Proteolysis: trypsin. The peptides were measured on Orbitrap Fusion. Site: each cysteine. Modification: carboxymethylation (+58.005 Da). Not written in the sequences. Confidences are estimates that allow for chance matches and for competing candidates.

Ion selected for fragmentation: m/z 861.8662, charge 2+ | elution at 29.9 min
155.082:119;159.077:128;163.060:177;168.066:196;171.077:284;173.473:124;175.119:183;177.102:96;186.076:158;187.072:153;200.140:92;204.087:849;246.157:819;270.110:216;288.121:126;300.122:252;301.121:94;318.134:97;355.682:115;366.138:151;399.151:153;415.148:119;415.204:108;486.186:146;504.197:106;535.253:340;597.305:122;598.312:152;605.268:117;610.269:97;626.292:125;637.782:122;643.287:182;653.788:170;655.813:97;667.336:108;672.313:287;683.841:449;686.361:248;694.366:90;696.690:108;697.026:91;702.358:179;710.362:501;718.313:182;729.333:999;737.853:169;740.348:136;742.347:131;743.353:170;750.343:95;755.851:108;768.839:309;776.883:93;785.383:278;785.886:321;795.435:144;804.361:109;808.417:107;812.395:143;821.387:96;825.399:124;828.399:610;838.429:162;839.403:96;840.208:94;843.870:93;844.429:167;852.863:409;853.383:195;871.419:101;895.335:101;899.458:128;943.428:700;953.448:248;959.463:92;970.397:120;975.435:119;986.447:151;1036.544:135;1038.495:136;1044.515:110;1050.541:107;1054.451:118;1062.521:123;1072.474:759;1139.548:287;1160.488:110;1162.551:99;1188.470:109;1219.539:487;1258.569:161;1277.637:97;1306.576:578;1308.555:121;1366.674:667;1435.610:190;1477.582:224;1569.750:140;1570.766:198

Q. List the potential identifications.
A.
- DATESFEDVGHSSDAR, probability 0.99

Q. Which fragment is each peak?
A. a_2 at 159.08, y_1 at 175.12, b_2 at 187.07, y_2 at 246.16, b_3-H2O at 270.11, b_3 at 288.12, internal TES-H2O at 300.12, internal TES at 318.13, b_4-H2O at 399.15, b_5-H2O at 486.19, b_5 at 504.20, y_5 at 535.25, y_11++ at 610.27, y_12++ at 653.79, y_6 at 672.31, y_13++ at 718.31, y_7 at 729.33, y_14++ at 768.84, y_15++ at 804.36, y_8 at 828.40, precursor-H2O++ at 852.86, b_8 at 895.34, y_9 at 943.43, y_10-H2O at 1054.45, y_10 at 1072.47, y_11 at 1219.54, y_12 at 1306.58, y_13 at 1435.61, b_14 at 1477.58

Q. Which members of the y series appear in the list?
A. y1, y2, y5, y6, y7, y8, y9, y10, y11, y12, y13, y14 and y15.

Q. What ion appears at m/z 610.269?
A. The identity of the m/z 610.269 peak is y_11++: the last 11 residues (FEDVGHSSDAR), charge 2+.